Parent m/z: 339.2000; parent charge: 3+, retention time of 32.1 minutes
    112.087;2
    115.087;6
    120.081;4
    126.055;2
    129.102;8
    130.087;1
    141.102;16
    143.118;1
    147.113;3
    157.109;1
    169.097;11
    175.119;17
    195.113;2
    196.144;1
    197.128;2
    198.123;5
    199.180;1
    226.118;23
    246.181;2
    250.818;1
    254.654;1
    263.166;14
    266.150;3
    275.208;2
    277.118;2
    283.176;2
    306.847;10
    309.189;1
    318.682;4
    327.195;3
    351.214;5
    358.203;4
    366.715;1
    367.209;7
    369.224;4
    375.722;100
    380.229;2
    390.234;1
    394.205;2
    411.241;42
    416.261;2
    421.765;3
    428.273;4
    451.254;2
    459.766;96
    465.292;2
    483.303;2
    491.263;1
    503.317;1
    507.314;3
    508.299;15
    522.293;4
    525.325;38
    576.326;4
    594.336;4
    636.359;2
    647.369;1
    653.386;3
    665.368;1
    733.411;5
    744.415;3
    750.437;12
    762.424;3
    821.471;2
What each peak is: 175.119 [y1 +R], 428.273 [y3 +PR], 525.325 [y4 +P], 263.166 [y4++], 653.386 [y5 +Q], 327.195 [y5++], 750.437 [y6 +P], 375.722 [y6++], 250.818 [y6+++], 821.471 [y7 +A], 411.241 [y7++], 459.766 [y8++ +P], 306.847 [y8+++], 195.113 [b2 +PP], 266.150 [b3 +A], 491.263 [b5 +PQ], 157.109 [y1-H2O], 507.314 [y4-H2O], 508.299 [y4-NH3], 254.654 [y4-NH3++], 636.359 [y5-NH3], 318.682 [y5-NH3++], 733.411 [y6-NH3], 367.209 [y6-NH3++], 451.254 [y8-NH3++], 141.102 [internal-PA-CO], 169.097 [internal-PA], 198.123 [internal-PQ-CO], 226.118 [internal-PQ], 351.214 [internal-PPR], 576.326 [internal-PQPPR], 112.087 [imm. R-NH3]
Likeliest peptide: PPAPQPPRR
Match probability: 99%
Elemental formula: C45H74N16O11; Calculated mass: 1014.5723 Da; Precursor mass error: +5.8 ppm; Matched intensity: 85%; Source protein: Thrombospondin type-1 domain-containing protein 4 (THSD4, Q6ZMP0); Protein positions: 607-615; Observed mass: 1014.578 Da

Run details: This sample is of Homo sapiens origin. Peptides were fragmented with HCD.